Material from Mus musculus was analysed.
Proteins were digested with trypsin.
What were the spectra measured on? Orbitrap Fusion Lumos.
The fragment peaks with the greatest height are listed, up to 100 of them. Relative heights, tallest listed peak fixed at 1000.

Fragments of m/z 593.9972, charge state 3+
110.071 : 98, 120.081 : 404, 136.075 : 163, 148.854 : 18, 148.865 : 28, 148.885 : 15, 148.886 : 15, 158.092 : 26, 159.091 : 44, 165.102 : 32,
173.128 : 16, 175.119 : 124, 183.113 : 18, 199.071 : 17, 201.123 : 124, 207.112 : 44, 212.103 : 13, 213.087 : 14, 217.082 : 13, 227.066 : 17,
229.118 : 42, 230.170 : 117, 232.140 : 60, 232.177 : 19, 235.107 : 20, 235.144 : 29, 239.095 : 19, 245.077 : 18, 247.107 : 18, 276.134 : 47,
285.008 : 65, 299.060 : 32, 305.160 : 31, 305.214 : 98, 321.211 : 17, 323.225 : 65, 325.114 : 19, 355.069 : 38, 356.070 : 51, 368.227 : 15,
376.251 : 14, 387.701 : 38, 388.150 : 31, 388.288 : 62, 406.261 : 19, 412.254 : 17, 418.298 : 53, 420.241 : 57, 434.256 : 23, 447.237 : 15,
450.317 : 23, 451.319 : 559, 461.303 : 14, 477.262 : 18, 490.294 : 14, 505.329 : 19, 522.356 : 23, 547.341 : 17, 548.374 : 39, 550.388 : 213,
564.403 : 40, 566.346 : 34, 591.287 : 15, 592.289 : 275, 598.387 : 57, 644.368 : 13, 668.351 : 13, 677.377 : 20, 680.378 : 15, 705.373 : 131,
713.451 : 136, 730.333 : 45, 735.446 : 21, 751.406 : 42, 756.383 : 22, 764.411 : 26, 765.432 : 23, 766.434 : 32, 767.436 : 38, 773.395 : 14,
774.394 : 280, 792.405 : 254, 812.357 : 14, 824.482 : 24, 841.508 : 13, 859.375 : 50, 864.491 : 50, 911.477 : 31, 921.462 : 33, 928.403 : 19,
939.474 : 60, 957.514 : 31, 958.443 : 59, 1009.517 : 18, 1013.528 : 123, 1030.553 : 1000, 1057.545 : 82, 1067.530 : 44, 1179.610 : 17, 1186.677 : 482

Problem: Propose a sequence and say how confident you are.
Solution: (tmtpro)-N(deam)GDLSFQYVK(tmtpro)
Conf.: high, 99%

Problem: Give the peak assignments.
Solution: y1 (451.32); imm F (120.08); b5-H2O (774.39); b3 (592.29); b5 (792.41); y2 (550.39); imm Y (136.08); y3 (713.45); b4 (705.37); whole tag (305.21); b6 (939.47); b1 (420.24); b7 (1067.53); b6-H2O (921.46); a6 (911.48); a5 (764.41); y4-NH3 (824.48); a4 (677.38); b2 (477.26); y4 (841.51)